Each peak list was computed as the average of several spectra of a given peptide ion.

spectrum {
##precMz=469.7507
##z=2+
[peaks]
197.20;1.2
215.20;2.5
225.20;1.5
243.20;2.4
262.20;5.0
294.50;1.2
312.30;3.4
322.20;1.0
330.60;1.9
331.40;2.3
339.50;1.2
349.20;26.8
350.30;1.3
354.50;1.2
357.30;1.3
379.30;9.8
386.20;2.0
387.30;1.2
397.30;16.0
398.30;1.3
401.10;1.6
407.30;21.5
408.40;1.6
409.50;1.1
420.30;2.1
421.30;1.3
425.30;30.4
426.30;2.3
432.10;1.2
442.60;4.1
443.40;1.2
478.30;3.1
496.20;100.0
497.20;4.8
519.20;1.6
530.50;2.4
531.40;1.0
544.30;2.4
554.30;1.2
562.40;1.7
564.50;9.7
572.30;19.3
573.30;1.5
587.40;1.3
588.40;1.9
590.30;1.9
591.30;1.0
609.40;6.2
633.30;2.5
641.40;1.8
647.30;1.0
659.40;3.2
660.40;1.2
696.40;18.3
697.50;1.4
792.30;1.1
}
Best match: ELSIFSSR (0.99)
Modified residues: none | Elemental formula: C41H67N11O14 | Monoisotopic mass: 937.4869 Da | Explained intensity: 67% | Backbone bonds with an ion: 5 of 7 | Stretches of unproven order: E1-L2, S7-R8
Peak identities:
* 262.20 = y2
* 349.20 = y3
* 496.20 = y4
* 609.40 = y5
* 696.40 = y6
* 243.20 = b2
* 478.30 = y4-H2O
* 312.30 = b3-H2O
* 425.30 = b4-H2O
* 572.30 = b5-H2O
* 659.40 = b6-H2O
* 215.20 = a2
* 350.30 = y3 13C
* 497.20 = y4 13C
* 573.30 = b5-H2O 13C
* 660.40 = b6-H2O 13C
* 697.50 = y6 13C

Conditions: Taxonomy: Escherichia coli. The spectra were recorded with CID fragmentation. Fragment m/z values are accurate only to about 0.5.